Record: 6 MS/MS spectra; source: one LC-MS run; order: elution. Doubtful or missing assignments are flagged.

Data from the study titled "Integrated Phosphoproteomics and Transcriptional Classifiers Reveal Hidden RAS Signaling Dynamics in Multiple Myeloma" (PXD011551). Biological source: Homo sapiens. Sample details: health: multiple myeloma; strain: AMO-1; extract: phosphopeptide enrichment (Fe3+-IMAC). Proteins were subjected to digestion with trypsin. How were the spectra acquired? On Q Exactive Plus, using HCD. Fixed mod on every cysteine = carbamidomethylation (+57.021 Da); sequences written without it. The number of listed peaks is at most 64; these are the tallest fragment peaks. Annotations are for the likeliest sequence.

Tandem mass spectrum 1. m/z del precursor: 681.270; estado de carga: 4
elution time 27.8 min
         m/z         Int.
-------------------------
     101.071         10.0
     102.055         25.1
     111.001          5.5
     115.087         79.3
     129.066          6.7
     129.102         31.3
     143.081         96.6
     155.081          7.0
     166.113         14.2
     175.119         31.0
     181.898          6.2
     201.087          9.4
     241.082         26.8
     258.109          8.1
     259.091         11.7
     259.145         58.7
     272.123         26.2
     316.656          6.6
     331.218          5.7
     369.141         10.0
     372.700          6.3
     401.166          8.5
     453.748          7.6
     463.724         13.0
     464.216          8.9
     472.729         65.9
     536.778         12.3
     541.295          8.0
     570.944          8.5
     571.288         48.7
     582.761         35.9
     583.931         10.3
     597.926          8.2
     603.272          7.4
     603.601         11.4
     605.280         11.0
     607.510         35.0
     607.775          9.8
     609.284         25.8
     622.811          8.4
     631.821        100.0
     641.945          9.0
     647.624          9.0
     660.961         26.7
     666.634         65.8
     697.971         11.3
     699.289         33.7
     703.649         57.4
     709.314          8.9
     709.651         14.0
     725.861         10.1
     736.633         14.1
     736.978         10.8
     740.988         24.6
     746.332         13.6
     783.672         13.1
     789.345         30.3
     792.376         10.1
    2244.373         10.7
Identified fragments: 143.081 -> b2 | 115.087 -> a2 | 472.729 -> y9^2+ | 259.145 -> y4^2+ | 571.288 -> y11-H3PO4^2+ | 175.119 -> y1 | 272.123 -> b3 | 102.055 -> immonium E | 166.113 -> y2^2+ | 463.724 -> y9-H2O^2+ | 536.778 -> y10^2+ | 101.071 -> immonium Q | 464.216 -> y9-NH3^2+ | 401.166 -> b4 | 316.656 -> y5^2+ | 331.218 -> y2
Sequence: AAEEQGDDQDS[Phospho]EKS[Phospho]KPAGSDGERR (prob. 90%)
Species: Homo sapiens

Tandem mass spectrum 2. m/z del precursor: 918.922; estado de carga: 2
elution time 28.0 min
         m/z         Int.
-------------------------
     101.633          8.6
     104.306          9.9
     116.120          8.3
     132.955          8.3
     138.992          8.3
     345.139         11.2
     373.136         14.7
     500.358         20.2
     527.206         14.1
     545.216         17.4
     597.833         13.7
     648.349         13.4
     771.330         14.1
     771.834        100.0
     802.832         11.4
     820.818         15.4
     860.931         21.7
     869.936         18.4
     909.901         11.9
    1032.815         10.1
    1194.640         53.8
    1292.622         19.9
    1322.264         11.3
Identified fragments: 1194.640 -> y11-H3PO4 | 500.358 -> y4 | 1292.622 -> y11 | 869.936 -> p-H3PO4^2+ | 545.216 -> b6 | 373.136 -> b4 | 527.206 -> b6-H2O | 597.833 -> y11-H3PO4^2+ | 648.349 -> y12-H3PO4^2+ | 909.901 -> p-H2O^2+ | 345.139 -> a4
Sequence: AEDGATPSPSNET[Phospho]PKKK (prob. 40%) / AEDGATPS[Phospho]PSNETPKKK (prob. 30%) / AEDGATPSPS[Phospho]NETPKKK (prob. 15%)
Species: Homo sapiens

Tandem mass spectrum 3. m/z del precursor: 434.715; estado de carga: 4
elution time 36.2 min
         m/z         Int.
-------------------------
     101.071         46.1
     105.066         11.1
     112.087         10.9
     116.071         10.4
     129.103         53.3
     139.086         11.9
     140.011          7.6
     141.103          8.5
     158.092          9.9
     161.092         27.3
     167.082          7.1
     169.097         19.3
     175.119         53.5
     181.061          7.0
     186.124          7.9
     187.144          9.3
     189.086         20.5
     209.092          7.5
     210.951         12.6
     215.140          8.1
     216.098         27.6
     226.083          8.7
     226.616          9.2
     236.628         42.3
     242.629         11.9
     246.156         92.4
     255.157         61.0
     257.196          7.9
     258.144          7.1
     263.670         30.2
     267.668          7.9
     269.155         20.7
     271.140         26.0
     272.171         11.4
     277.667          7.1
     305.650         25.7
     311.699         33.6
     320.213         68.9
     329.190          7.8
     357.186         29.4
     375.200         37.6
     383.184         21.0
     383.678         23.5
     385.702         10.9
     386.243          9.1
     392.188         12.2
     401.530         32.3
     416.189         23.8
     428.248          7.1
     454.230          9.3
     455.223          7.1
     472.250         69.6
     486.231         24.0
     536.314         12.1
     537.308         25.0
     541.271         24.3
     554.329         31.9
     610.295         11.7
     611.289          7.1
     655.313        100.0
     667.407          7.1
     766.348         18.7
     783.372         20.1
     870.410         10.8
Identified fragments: 655.313 -> y6-H3PO4 | 246.156 -> y2 | 472.250 -> y4 | 175.119 -> y1 | 129.103 -> b2^2+ | 101.071 -> immonium Q | 236.628 -> y4^2+ | 375.200 -> y3 | 554.329 -> b5 | 357.186 -> y3-H2O | 216.098 -> int. SQ | 161.092 -> int. TS-CO | 271.140 -> y5-H3PO4^2+ | 537.308 -> b5-NH3 | 541.271 -> y5-H3PO4 | 486.231 -> y9-H3PO4^2+ | 269.155 -> b5-NH3^2+ | 189.086 -> int. TS | 783.372 -> y7-H3PO4 | 169.097 -> int. PA | 392.188 -> y7-H3PO4^2+ | 536.314 -> b5-H2O | 112.087 -> immonium R-NH3 | 870.410 -> y8-H3PO4 | 158.092 -> y1-NH3 | 187.144 -> int. IT-CO | 386.243 -> b3 | 141.103 -> int. PA-CO | 215.140 -> int. IT | 257.196 -> b2 | 428.248 -> b8^2+ | 455.223 -> y4-NH3 | 667.407 -> b6 | 258.144 -> int. KE | 277.667 -> b5^2+
Sequence: KKEPAITSQNS[Phospho]PEAR (prob. 99%)
Species: Homo sapiens

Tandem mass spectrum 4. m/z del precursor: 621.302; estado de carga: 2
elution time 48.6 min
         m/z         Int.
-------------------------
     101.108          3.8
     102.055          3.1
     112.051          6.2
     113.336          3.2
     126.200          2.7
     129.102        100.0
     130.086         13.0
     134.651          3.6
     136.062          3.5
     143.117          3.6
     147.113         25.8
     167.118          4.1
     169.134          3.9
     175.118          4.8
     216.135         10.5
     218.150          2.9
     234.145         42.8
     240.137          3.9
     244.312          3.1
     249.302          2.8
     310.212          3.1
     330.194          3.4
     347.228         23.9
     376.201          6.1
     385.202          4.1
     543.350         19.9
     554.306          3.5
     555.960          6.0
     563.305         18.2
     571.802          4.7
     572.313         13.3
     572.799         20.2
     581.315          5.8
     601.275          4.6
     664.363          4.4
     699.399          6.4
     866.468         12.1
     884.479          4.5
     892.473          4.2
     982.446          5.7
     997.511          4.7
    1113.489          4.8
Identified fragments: 129.102 -> y1-H2O | 234.145 -> y2 | 147.113 -> y1 | 347.228 -> y3 | 543.350 -> y5 | 572.313 -> p-H3PO4^2+ | 130.086 -> y1-NH3 | 216.135 -> y2-H2O | 699.399 -> y7-H3PO4 | 982.446 -> y9 | 1113.489 -> y10 | 997.511 -> b10-H3PO4 | 601.275 -> b6-H3PO4 | 884.479 -> y9-H3PO4 | 101.108 -> a1 | 310.212 -> int. PVL
Sequence: KMANSS[Phospho]PVLSK (prob. 80%) / KMANS[Phospho]SPVLSK (prob. 15%)
Species: Homo sapiens

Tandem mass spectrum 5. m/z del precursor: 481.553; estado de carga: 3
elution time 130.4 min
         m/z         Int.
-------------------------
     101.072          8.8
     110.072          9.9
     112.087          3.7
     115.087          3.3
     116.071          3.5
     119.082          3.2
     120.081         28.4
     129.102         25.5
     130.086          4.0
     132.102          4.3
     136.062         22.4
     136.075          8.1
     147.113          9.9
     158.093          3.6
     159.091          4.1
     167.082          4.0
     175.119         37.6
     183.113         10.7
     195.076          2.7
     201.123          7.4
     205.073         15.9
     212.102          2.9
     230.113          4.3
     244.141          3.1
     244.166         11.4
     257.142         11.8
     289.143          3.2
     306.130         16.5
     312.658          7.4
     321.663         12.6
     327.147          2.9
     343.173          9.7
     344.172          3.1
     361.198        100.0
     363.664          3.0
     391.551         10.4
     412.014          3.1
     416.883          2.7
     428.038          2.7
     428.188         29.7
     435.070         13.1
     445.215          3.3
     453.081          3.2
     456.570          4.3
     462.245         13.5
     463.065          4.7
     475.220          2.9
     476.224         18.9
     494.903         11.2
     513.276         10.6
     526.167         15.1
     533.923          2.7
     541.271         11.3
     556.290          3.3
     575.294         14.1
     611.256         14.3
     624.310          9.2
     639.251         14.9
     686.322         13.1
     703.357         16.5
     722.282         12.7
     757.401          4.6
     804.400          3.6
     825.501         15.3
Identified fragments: 361.198 -> y2 | 175.119 -> y1 | 428.188 -> b4-H3PO4 | 476.224 -> y3 | 703.357 -> y5 | 526.167 -> b4 | 639.251 -> b5 | 611.256 -> a5 | 575.294 -> y4 | 686.322 -> y5-NH3 | 722.282 -> b6-H2O | 321.663 -> b6-H3PO4^2+ | 541.271 -> b5-H3PO4 | 343.173 -> y5-H2O^2+ | 101.072 -> immonium Q | 230.113 -> int. TQ | 159.091 -> immonium W | 112.087 -> immonium R-NH3 | 804.400 -> y6 | 158.093 -> y1-NH3 | 344.172 -> y2-NH3 | 244.141 -> b2 | 212.102 -> int. TQ-H2O
Sequence: SRS[Phospho]DITQVDWR (prob. 90%) / S[Phospho]RSDITQVDWR (prob. 10%)
Species: Homo sapiens

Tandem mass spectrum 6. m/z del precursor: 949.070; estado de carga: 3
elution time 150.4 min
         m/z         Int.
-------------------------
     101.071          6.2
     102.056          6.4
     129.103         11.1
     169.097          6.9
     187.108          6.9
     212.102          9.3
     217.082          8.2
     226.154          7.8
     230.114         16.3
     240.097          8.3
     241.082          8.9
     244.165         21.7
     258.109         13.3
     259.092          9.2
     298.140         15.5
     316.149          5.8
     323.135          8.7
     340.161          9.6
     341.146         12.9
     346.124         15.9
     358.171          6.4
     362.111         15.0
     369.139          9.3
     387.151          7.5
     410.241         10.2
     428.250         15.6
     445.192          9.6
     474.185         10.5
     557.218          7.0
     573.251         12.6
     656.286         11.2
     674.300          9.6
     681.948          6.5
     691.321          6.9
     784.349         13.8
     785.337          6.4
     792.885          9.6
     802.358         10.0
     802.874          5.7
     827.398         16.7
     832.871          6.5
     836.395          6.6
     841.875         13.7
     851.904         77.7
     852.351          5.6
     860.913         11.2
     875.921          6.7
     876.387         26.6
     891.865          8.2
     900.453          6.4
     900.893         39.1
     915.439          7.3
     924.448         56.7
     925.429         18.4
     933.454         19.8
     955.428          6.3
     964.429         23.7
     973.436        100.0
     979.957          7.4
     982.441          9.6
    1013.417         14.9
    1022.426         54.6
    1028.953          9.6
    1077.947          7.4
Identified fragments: 973.436 -> y20-H3PO4^2+ | 1022.426 -> y20^2+ | 876.387 -> y18-H3PO4^2+ | 244.165 -> y2 | 230.114 -> int. QT | 346.124 -> int. SEE | 428.250 -> y4 | 298.140 -> b3-H2O | 362.111 -> int. PPS[Phospho] | 1013.417 -> y20-H2O^2+ | 784.349 -> b7-H2O | 841.875 -> y17^2+ | 258.109 -> int. EQ | 573.251 -> b5 | 656.286 -> b6-H2O | 129.103 -> y1-H2O | 474.185 -> int. SEEQ | 410.241 -> y4-H2O | 802.358 -> b7 | 674.300 -> b6 | 445.192 -> b4 | 792.885 -> y17-H3PO4^2+ | 340.161 -> int. QTQ-H2O | 369.139 -> int. EEQ-H2O | 212.102 -> int. QT-H2O | 259.092 -> int. EE | 241.082 -> int. EE-H2O | 240.097 -> int. EQ-H2O | 217.082 -> int. SE | 226.154 -> y2-H2O | 387.151 -> int. EEQ | 1077.947 -> y21-NH3^2+ | 187.108 -> b2 | 169.097 -> b2-H2O | 832.871 -> y17-H2O^2+ | 358.171 -> int. QTQ | 785.337 -> b7-NH3 | 102.056 -> immonium E | 101.071 -> immonium Q | 316.149 -> b3
Sequence: VSEEQTQPPS[Phospho]PAGAGMSTAMGRS[Phospho]PSPK (prob. 55%) / VSEEQTQPPS[Phospho]PAGAGMS[Phospho]TAMGRSPSPK (prob. 20%) / VSEEQTQPPS[Phospho]PAGAGMST[Phospho]AMGRSPSPK (prob. 10%)
Species: Homo sapiens